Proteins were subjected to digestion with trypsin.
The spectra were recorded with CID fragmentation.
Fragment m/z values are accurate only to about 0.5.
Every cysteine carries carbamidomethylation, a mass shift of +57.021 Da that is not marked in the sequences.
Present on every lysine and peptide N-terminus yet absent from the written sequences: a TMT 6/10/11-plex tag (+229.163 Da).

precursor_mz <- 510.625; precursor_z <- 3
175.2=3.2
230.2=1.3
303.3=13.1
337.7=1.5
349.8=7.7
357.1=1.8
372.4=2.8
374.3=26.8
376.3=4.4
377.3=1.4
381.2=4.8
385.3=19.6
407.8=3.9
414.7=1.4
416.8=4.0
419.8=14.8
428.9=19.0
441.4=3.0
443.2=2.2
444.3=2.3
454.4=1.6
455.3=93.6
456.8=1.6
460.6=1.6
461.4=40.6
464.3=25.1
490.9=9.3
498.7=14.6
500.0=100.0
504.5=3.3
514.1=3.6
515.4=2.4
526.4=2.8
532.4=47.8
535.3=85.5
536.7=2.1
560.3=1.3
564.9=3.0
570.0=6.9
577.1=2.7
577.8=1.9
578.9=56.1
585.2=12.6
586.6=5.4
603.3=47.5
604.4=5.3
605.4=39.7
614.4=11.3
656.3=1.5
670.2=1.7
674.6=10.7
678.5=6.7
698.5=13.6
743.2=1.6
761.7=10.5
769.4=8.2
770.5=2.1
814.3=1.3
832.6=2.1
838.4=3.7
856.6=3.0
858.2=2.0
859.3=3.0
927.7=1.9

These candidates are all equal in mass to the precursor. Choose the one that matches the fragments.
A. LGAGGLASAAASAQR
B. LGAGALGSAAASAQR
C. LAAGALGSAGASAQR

Best fit: A
The number of matched b and y ions is 17 for A, 13 for B and 6 for C.

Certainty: 99%
Marked peaks: b10++ = 500.0, b9-H2O++ = 455.3, b11++ = 535.3, b12++ = 578.9, y5 = 532.4, y6 = 603.3, y4 = 461.4, b13-H2O++ = 605.4, y3 = 374.3, b9++ or y10-H2O++ = 464.3, b7++ = 385.3, b8++ = 428.9, b8-H2O++ = 419.8, b6 = 698.5, y2 = 303.3, b13++ = 614.4, y7 = 674.6, y8 = 761.7, b10-H2O++ = 490.9, b7 = 769.4, b12-H2O++ = 570.0, b14++ = 678.5, y6 isotope = 604.4, y8++ = 381.2, y9++ = 416.8, y1 = 175.2, b8 = 856.6, b11-H2O++ = 526.4, y4-NH3 = 444.3, b7 isotope = 770.5, y9 = 832.6